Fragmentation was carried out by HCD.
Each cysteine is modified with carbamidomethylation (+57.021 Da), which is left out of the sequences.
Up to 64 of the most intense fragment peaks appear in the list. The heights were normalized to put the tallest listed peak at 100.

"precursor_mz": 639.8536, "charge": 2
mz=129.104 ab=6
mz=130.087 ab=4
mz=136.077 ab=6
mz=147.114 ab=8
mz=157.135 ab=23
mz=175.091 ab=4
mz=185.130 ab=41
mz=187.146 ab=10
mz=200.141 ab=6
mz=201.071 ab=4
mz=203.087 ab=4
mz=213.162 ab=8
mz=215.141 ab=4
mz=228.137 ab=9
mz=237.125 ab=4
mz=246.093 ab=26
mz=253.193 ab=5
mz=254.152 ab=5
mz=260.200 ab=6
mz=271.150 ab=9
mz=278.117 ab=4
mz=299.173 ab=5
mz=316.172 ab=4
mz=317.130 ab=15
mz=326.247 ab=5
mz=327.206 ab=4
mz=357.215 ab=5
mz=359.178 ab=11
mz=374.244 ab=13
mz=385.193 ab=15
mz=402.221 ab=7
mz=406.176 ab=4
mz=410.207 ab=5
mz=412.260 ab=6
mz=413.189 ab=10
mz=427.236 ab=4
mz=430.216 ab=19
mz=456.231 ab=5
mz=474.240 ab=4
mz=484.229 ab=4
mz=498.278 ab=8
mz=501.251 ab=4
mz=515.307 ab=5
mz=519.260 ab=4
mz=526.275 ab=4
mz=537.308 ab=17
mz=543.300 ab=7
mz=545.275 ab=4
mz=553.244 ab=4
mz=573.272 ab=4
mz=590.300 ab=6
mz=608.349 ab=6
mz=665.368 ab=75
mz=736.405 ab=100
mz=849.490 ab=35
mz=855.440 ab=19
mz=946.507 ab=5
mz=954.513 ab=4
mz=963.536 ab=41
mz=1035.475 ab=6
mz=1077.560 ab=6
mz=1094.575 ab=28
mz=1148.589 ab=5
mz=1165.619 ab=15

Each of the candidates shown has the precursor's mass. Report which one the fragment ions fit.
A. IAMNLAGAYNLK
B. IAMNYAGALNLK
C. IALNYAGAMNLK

Choice A, IAMNLAGAYNLK.

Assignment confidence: 99%
Peak labels: 129.104 (y_1-H2O), 130.087 (y_1-NH3), 136.077 (immonium Y), 147.114 (y_1), 157.135 (a_2), 175.091 (internal AM-CO), 185.130 (b_2), 200.141 (internal NL-CO), 203.087 (internal AM), 228.137 (internal NL), 246.093 (internal MN), 260.200 (y_2), 278.117 (internal YN), 299.173 (internal NLA), 316.172 (b_3), 317.130 (internal AMN), 357.215 (y_3-NH3), 359.178 (internal MNL), 374.244 (y_3), 402.221 (a_4), 406.176 (internal GAYN), 413.189 (b_4-NH3), 430.216 (b_4), 515.307 (a_5), 526.275 (b_5-NH3), 537.308 (y_4), 543.300 (b_5), 608.349 (y_5), 665.368 (y_6), 736.405 (y_7), 849.490 (y_8), 946.507 (y_9-NH3), 963.536 (y_9), 1077.560 (y_10-NH3), 1094.575 (y_10), 1148.589 (y_11-NH3), 1165.619 (y_11)